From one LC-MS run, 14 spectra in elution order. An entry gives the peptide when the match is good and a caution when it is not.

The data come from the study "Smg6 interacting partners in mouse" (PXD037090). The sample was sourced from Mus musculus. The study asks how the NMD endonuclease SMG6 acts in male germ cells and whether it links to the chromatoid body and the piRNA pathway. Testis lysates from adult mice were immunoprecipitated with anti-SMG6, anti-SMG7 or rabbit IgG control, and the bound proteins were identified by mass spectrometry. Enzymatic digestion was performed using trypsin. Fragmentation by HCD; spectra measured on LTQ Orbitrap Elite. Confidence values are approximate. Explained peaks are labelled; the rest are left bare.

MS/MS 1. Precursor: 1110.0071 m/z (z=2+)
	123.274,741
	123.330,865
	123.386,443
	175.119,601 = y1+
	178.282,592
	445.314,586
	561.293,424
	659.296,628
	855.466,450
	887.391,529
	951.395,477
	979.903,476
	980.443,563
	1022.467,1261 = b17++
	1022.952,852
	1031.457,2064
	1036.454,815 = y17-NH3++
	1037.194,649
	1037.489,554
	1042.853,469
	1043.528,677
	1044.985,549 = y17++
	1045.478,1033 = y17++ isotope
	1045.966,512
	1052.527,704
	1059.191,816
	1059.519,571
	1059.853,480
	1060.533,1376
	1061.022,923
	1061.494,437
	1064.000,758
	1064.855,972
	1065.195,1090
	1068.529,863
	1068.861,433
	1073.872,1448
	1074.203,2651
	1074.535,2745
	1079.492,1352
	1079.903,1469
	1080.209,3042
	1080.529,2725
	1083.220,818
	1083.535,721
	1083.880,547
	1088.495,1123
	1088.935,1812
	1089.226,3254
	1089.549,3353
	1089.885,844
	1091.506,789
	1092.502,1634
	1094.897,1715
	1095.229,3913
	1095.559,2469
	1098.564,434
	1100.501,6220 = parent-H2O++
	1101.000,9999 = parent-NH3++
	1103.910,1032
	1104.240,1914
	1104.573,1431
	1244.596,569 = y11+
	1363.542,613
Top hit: EREREC(+57.02)NPPNSQPASYQR picked at isotope +1
Confidence in the match: 0.55
Neutral mass: 2218.000 Da (M+1 peak)

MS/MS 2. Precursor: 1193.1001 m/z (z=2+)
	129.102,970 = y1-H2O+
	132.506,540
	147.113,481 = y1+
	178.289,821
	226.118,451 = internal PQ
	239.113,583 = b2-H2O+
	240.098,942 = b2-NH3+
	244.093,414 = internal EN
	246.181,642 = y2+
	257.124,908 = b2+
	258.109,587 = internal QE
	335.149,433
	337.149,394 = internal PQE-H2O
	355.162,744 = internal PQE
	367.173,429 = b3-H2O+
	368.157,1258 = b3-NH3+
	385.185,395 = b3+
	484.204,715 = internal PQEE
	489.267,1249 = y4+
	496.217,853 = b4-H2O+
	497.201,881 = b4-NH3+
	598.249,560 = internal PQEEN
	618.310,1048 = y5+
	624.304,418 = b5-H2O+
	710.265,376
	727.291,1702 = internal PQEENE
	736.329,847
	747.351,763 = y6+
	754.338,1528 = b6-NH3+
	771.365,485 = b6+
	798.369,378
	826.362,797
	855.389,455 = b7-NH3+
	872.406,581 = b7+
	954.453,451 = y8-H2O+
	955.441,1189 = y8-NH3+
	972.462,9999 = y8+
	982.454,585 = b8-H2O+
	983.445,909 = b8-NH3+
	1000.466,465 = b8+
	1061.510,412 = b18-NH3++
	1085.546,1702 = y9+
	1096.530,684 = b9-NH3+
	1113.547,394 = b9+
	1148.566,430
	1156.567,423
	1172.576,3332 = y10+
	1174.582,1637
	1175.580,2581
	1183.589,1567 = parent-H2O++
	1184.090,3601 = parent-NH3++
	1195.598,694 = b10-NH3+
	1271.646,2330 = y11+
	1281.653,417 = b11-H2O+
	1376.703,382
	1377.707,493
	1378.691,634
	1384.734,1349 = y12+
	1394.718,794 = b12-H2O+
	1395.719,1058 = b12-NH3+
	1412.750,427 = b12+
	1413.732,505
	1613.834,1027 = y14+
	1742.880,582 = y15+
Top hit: QQQEKETQIVSLPQEENEVK picked at isotope +1
Confidence in the match: 0.99
PTMs: none | Cleavages seen: 15 of 19 | Neutral mass: 2384.186 Da (M+1 peak) | Stretches of unproven order: E4-K5, P13-Q14, N17-E18

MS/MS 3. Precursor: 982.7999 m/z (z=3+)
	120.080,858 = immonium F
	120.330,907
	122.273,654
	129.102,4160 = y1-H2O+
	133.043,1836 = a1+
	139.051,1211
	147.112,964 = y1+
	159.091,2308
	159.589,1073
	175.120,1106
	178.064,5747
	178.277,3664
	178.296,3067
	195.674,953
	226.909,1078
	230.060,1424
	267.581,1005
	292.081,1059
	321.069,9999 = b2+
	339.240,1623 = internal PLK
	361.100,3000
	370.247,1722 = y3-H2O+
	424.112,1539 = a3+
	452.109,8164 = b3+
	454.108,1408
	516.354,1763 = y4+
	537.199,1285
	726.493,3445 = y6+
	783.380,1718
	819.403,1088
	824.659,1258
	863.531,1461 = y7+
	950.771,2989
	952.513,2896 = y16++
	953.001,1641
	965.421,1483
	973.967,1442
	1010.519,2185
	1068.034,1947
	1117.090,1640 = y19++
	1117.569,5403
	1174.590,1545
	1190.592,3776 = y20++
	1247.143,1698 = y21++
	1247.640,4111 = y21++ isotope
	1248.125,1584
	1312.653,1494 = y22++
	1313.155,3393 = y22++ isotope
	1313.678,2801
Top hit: C(+57.02)C(+57.02)MLFVDDMAEPRETPEHPLKQLK picked at isotope +2
Confidence in the match: 0.90
PTMs: carbamidomethylation on C1 and carbamidomethylation on C2 | Cleavages seen: 9 of 23 | Neutral mass: 2945.378 Da (M+2 peak) | Stretches of unproven order: V6-D8, M9-E17, P19-L20, K21-L23

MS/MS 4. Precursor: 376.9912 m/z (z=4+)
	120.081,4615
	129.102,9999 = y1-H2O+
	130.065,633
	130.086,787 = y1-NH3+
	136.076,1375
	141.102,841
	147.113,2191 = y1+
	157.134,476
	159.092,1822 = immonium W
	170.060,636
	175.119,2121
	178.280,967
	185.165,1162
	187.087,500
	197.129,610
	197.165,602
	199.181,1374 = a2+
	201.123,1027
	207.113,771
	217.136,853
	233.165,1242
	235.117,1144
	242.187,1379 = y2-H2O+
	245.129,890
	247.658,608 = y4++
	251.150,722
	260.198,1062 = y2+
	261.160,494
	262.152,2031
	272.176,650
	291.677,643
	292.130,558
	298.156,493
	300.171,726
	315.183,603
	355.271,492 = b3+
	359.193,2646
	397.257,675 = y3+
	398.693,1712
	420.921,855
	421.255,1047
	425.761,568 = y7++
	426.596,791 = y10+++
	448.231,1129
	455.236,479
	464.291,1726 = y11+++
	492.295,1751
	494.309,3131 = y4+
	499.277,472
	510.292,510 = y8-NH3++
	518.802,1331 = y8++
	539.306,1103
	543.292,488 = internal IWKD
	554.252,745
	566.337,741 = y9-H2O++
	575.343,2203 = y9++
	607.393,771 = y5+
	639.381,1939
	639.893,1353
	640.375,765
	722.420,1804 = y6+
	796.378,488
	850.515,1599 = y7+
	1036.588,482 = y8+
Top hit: ILKIWKDLPHLK picked at isotope +1
Confidence in the match: 0.99
PTMs: none | Cleavages seen: 11 of 11 | Neutral mass: 1503.936 Da (M+1 peak) | Stretches of unproven order: none

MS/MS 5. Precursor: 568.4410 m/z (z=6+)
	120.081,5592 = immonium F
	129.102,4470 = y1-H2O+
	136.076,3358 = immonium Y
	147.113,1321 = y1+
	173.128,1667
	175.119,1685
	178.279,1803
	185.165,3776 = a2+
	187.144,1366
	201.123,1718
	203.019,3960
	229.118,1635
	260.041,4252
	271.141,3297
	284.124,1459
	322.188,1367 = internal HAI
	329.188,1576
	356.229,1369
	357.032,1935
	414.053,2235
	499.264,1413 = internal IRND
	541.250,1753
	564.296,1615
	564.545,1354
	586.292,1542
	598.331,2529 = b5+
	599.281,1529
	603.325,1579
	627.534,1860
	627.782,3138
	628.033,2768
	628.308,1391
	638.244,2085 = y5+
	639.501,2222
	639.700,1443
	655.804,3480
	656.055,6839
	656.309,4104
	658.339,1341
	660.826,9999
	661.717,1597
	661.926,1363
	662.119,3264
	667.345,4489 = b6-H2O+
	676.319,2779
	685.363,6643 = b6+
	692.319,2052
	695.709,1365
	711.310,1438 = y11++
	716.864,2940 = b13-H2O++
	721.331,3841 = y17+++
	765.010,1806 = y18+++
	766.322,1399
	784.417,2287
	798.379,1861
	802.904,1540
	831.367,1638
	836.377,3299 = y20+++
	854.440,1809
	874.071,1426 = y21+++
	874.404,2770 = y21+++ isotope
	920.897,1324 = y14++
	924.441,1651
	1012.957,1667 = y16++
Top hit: VIRNDSVLDVMHAIYQQNKEHFQDEC(+57.02)SK picked at isotope +2
Confidence in the match: 0.85
PTMs: carbamidomethylation on C26 | Cleavages seen: 11 of 27 | Neutral mass: 3404.602 Da (M+2 peak) | Stretches of unproven order: V1-D5, D9-V10, A13-I14, Y15-Q17, N18-Q23, D24-S27

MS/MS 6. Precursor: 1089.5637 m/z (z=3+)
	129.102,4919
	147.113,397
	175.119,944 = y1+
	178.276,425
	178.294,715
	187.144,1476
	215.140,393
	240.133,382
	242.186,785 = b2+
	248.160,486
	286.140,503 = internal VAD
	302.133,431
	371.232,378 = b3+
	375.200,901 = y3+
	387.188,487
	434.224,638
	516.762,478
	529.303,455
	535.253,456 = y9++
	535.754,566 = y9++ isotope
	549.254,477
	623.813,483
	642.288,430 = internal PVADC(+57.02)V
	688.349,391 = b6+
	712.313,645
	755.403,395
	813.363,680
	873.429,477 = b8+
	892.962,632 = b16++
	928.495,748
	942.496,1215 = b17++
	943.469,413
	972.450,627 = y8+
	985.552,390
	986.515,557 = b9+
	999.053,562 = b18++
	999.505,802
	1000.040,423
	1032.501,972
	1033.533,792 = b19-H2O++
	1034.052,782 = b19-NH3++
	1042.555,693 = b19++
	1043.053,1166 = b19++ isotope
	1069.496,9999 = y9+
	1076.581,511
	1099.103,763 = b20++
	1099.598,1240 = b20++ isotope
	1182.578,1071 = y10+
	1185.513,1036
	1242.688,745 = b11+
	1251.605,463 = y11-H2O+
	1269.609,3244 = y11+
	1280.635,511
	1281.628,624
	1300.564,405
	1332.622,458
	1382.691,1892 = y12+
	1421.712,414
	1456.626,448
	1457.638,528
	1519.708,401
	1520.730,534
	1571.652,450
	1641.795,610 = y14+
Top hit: LKETSENALKKPVADC(+57.02)VISIPSFFTDAER picked at isotope +1
Confidence in the match: 0.99
PTMs: carbamidomethylation on C16 | Cleavages seen: 15 of 28 | Neutral mass: 3265.669 Da (M+1 peak) | Stretches of unproven order: L1-K2, T4-E6, N7-A8, P12-D15, S22-D26, A27-E28

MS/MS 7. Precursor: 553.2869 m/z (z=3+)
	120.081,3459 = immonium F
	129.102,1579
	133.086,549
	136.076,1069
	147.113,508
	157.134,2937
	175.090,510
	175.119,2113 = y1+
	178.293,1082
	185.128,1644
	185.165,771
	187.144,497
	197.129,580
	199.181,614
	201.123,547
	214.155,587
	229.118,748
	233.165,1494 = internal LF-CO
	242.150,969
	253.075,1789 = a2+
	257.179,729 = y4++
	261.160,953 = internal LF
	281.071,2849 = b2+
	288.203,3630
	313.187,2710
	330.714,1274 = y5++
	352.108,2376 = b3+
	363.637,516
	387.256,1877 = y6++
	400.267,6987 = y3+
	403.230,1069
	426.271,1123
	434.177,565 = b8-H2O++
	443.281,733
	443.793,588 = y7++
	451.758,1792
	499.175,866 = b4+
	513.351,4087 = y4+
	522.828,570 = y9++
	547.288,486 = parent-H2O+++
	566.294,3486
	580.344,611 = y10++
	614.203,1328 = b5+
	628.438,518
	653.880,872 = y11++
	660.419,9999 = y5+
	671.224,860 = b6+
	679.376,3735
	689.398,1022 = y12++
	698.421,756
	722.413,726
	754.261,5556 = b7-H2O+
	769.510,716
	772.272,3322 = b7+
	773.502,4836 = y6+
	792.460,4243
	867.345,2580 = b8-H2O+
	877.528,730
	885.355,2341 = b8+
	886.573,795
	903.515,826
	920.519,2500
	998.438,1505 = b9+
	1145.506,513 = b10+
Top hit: C(+39.99)HAFDGTILFLPKR
Confidence in the match: 0.75
Neutral mass: 1656.839 Da

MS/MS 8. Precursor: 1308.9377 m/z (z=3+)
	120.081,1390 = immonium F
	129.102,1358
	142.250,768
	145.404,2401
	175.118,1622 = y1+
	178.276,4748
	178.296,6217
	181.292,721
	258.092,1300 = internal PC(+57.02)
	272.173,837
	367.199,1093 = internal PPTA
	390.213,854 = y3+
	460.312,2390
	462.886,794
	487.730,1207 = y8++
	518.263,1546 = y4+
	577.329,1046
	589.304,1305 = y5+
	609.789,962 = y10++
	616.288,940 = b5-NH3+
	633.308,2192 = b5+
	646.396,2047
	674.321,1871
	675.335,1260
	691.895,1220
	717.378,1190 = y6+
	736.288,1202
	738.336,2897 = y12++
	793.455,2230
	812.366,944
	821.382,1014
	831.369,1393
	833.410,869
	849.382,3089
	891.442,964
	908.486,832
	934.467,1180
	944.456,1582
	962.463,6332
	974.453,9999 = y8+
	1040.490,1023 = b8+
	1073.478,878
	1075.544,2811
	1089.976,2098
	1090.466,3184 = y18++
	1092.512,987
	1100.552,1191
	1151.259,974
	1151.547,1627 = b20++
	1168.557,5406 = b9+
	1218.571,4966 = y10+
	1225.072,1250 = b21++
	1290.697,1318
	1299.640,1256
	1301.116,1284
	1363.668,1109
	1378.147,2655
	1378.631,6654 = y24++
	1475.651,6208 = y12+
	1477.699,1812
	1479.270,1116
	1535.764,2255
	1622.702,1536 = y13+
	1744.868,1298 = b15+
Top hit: FMKEPPYFQPPTAPLPQN(+0.98)GC(+57.02)FPC(+57.02)PFPC(+57.02)QAQQSR picked at isotope +1
Confidence in the match: 0.85
PTMs: deamidation on N18, carbamidomethylation on C20, carbamidomethylation on C23 and carbamidomethylation on C27 | Cleavages seen: 13 of 32 | Neutral mass: 3923.791 Da (M+1 peak) | Stretches of unproven order: F1-P5, P6-F8, P10-L15, P16-C20, P22-C23, P24-F25, P26-C27, Q31-S32

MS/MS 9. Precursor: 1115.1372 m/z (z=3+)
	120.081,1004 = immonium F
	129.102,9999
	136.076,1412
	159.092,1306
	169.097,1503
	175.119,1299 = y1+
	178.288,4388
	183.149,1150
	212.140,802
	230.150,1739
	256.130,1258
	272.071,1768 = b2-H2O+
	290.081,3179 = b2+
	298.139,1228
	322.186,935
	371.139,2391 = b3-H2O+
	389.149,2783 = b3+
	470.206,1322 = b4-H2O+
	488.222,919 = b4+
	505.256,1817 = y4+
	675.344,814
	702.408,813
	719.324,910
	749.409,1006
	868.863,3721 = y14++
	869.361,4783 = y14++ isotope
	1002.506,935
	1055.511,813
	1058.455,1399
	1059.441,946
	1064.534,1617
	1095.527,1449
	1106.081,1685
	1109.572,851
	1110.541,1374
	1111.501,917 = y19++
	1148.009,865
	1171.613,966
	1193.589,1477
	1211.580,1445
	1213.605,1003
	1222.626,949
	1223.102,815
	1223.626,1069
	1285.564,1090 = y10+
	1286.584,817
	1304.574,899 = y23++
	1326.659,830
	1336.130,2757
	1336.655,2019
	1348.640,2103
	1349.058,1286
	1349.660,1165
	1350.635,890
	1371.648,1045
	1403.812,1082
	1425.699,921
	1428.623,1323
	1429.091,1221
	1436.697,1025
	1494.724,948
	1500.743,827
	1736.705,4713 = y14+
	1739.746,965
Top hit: EC(+57.02)VVC(+57.02)SEGEAMAALVPC(+57.02)GHNLFC(+57.02)MDC(+57.02)AVR picked at isotope +1
Confidence in the match: 0.90
PTMs: carbamidomethylation on C2, carbamidomethylation on C5, carbamidomethylation on C17, carbamidomethylation on C23 and carbamidomethylation on C26 | Cleavages seen: 9 of 28 | Neutral mass: 3342.390 Da (M+1 peak) | Stretches of unproven order: E1-C2, C5-S6, E7-A10, M11-V15, P16-H19, N20-D25, C26-V28

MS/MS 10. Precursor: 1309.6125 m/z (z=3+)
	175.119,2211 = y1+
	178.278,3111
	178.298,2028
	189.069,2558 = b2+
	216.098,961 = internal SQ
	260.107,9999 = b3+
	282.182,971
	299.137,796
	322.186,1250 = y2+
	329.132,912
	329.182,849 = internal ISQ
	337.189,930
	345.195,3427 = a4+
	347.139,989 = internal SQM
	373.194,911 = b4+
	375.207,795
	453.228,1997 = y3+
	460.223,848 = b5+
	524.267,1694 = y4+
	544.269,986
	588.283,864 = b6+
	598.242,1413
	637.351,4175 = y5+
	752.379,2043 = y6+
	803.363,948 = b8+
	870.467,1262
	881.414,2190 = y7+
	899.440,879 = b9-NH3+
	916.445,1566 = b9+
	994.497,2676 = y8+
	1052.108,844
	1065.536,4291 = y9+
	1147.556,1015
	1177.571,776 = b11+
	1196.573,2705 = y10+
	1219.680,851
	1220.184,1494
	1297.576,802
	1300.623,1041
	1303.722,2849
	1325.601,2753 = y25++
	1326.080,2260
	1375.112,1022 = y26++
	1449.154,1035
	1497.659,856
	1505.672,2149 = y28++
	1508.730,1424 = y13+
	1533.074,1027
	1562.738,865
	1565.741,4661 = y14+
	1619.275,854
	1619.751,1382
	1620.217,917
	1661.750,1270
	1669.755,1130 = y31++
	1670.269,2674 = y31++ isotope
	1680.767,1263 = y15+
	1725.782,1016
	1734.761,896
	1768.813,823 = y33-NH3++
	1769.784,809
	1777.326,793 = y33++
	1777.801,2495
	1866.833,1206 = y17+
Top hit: MGAISQTNINFVGSHC(+57.02)GVSVGEDGPSQMALEDLAMFR picked at isotope +1
Confidence in the match: 0.98
PTMs: carbamidomethylation on C16 | Cleavages seen: 23 of 36 | Neutral mass: 3925.816 Da (M+1 peak) | Stretches of unproven order: M1-G2, T7-N8, N10-F11, G13-V20, G21-E22, P25-Q27

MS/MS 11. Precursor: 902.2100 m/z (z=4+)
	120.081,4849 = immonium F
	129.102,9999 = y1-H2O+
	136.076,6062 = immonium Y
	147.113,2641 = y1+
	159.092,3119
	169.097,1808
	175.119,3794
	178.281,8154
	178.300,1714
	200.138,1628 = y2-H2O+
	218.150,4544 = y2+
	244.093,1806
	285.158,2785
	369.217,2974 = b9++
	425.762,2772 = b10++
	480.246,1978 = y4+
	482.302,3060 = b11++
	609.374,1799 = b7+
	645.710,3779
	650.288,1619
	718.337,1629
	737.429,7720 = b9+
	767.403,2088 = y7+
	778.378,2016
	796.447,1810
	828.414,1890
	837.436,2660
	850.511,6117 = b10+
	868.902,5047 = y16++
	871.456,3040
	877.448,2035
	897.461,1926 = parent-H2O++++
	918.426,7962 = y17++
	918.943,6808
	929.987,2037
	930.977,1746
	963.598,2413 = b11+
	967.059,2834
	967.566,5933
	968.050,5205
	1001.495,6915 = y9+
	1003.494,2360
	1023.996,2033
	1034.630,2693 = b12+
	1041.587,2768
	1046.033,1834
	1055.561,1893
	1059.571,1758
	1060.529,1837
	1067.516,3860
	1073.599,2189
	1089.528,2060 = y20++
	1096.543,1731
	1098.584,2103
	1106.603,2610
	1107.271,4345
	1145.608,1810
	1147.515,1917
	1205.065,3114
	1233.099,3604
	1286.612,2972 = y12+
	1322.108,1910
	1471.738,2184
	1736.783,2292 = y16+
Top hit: AAAKGPLAGILAYTEDQVVSTDFNGNPHSSIFDAK picked at isotope +1
Confidence in the match: 0.85
PTMs: none | Cleavages seen: 14 of 34 | Neutral mass: 3604.811 Da (M+1 peak) | Stretches of unproven order: A1-L7, A8-G9, Y13-E15, D16-V18, S20-F23, N24-N26, P27-H28, S29-I31, F32-D33

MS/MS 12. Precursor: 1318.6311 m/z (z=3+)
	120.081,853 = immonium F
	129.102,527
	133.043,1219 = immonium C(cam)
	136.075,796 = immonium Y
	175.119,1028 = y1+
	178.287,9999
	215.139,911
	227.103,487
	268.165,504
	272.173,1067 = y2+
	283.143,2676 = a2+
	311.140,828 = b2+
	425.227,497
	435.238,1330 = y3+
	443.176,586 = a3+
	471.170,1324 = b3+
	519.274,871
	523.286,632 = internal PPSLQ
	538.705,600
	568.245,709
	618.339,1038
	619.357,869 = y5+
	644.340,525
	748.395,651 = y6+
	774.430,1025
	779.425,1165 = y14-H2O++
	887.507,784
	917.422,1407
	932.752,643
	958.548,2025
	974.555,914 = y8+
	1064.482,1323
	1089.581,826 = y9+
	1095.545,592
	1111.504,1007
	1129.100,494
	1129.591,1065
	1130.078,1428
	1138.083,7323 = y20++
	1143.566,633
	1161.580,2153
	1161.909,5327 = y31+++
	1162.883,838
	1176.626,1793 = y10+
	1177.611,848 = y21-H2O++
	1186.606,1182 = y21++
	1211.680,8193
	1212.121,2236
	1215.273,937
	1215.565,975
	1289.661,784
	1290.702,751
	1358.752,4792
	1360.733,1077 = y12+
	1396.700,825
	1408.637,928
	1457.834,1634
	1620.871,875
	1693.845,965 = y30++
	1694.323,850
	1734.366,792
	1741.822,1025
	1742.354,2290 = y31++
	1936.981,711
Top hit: FYC(+57.02)PPSLQMDDN(+0.98)LPDVNDKQSQAISDLLEAIYPR
Confidence in the match: 0.45
Could also be: FYC(+57.02)PPSLQMDDNLPDVNDKQSQAISDLLEAIYPR picked at isotope +1, 0.30; FYC(+57.02)PPSLQ(+0.98)MDDNLPDVNDKQSQAISDLLEAIYPR, 0.10
The extra dalton could be deamidation or an isotope peak.
Neutral mass: 3952.871 Da

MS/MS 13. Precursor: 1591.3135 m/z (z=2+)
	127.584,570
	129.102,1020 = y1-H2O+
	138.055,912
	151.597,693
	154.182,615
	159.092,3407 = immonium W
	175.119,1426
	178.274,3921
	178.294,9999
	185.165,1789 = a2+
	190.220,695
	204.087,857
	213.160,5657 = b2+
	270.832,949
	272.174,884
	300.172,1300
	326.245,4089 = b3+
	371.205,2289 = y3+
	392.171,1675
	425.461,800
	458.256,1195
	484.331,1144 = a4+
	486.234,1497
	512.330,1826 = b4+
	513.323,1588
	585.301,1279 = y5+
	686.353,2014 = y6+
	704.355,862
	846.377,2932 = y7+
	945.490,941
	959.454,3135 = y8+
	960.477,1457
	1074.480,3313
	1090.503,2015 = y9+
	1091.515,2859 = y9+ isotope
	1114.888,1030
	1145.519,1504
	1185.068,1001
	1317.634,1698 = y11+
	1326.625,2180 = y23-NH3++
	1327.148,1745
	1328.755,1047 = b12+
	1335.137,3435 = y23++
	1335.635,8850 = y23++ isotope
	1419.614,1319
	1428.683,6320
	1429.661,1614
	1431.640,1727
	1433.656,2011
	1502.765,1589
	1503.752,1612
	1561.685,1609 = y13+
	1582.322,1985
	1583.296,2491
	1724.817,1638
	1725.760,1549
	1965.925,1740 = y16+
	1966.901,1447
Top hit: LVIWPGFTTSILQYEN(+0.98)NIMLC(+57.02)TDVSHK picked at isotope +1
Confidence in the match: 0.85
PTMs: deamidation on N16 and carbamidomethylation on C21 | Cleavages seen: 13 of 26 | Neutral mass: 3180.612 Da (M+1 peak) | Stretches of unproven order: L1-V2, P5-I11, Q13-Y14, E15-N16, N17-I18, D23-V24, S25-K27

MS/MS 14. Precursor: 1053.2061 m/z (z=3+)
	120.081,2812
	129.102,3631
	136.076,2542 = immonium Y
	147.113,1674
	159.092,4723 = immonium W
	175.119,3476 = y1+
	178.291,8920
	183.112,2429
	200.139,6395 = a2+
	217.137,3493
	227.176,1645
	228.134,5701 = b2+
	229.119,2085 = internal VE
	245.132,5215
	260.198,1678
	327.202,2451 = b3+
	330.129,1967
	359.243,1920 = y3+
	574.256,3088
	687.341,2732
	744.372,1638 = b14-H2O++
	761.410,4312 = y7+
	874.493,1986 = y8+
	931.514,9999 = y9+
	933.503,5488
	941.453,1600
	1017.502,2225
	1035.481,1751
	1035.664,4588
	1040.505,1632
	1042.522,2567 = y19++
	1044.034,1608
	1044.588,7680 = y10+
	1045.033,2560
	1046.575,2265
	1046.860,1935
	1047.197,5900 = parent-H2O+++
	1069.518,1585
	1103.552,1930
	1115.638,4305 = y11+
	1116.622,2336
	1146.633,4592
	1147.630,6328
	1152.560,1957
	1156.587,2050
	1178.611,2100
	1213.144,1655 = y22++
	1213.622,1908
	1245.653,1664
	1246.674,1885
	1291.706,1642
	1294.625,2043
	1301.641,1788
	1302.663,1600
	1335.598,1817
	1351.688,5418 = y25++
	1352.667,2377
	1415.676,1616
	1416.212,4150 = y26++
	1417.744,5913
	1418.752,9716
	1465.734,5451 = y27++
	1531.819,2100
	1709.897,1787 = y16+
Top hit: QVVEGGYEVLN(+0.98)MKGYTSWAIGLSVTDLAR
Confidence in the match: 0.80
Neutral mass: 3156.596 Da